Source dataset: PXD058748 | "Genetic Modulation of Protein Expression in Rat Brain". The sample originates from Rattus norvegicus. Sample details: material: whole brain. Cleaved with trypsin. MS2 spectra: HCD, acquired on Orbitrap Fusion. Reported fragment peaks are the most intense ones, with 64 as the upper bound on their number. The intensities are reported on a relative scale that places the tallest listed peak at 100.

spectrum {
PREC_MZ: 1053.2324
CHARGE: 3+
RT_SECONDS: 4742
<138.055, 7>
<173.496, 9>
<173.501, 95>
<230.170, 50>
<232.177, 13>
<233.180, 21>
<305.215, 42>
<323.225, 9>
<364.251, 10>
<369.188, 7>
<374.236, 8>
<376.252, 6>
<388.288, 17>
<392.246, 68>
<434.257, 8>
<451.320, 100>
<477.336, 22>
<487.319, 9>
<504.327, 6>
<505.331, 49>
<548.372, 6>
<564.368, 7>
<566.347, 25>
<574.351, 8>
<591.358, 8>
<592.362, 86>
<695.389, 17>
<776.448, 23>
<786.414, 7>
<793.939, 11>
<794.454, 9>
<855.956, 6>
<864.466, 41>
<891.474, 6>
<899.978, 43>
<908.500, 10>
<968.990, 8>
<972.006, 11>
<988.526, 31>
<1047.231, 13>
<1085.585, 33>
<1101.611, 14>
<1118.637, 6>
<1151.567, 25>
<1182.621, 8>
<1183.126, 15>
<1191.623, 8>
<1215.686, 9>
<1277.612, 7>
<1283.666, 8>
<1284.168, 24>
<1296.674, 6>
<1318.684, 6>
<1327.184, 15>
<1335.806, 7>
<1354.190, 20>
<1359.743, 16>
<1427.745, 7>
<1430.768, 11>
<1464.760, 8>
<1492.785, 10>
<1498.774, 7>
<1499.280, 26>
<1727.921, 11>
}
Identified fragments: {"y1": 451.320, "b3": 592.362, "b1": 392.246, "b2": 505.331, "b14(2+)": 899.978, "intact tag": 305.215, "y13(2+)": 864.466, "y17(2+)": 1085.585, "b7": 988.526, "y2": 566.347, "b5": 776.448, "a2": 477.336, "b23(2+)": 1354.190, "y3": 695.389, "y10": 1359.743, "y22(2+)": 1327.184, "b20(2+) 13C": 1183.126, "b8": 1101.611, "precursor-H2O(3+)": 1047.231, "y13": 1727.921, "b16(2+)": 972.006, "b11": 1430.768, "b12(2+)": 793.939, "a1": 364.251, "y5": 908.500, "y4": 794.454, "b2-H2O": 487.319, "y8": 1215.686, "y19(2+)": 1191.623, "b3-H2O": 574.351, "y21(2+)": 1283.666, "b20(2+)": 1182.621, "int DRP": 369.188, "a3": 564.368, "y12(2+)": 786.414, "b22(2+)": 1296.674, "y5-NH3": 891.474, "y7": 1118.637, "y13-NH3(2+)": 855.956}
Leading candidate: [TMTpro]-SISPSPDILTDRPDSGPPLNVEDK[TMTpro]
Confidence: secure, 99%
Runners-up: none in contention
Modified residues: a TMTpro tag on the N-terminus and a TMTpro tag on K24; Calculated mass: 3156.6800 Da; Mass error: -1.5 ppm; Share of listed intensity explained: 68%; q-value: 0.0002; Neutral mass: 3156.675 Da